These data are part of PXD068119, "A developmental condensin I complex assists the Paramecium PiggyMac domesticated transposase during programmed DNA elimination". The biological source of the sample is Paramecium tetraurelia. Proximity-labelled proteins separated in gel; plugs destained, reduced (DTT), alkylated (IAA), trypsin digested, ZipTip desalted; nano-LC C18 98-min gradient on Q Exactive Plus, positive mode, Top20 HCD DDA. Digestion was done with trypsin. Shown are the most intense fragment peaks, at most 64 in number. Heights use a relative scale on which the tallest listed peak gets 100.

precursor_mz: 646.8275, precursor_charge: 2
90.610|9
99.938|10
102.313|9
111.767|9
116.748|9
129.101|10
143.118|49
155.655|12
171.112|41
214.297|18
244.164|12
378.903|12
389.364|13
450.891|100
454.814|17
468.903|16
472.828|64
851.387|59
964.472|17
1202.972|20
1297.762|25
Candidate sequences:
* GIASLSDYNQPK | 0.90
Elemental formula: C56H89N15O20
Matched intensity: 35%
Order not fixed by the main ion series: G1-I2, A3-S4, S6-Q10, P11-K12
Interpreted peaks:
129.101 → y1-18
143.118 → a2
171.112 → b2
244.164 → y2
851.387 → y7
964.472 → y8